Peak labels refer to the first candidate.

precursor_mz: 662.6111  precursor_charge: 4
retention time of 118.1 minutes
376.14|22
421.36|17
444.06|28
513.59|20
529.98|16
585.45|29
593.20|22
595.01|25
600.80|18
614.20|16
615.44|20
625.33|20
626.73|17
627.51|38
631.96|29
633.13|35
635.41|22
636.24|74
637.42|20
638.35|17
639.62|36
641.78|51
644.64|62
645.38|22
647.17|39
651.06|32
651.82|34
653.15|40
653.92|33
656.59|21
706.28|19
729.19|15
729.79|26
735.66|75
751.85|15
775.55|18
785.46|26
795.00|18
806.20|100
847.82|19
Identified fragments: y12 2+ at 706.28, y15 2+ at 847.82, y19 3+ at 735.66, b5 2+ at 421.36, b7 2+ at 513.59, b12 2+ at 795.00, b19 3+ at 806.20
Peptide call: (+229.16)-VDLHFIALVHVDGHLYELDGR
P(correct): 90%
Calculated mass: 2646.4121 Da | Bond coverage: 7 of 20 | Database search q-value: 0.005 | From protein: Ubiquitin carboxyl-terminal hydrolase isozyme L3 (Uchl3, Q9JKB1) | Protein positions: 166-186 | Organism: Mus musculus | Neutral mass: 2646.415 Da | Order taken from the database: V1-D2, L3-F5, L8-V9, H10-D12, G13-D19, G20-R21

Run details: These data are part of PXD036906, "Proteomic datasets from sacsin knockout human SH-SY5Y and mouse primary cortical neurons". Organism of origin: Mus musculus. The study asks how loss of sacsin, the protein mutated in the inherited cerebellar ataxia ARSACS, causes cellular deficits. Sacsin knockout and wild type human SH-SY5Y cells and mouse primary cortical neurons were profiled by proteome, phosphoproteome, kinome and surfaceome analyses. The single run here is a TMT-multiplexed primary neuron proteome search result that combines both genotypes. Protein cleavage by trypsin. Fragmentation used: CID. The fragment scans are low resolution (about ±0.5 m/z).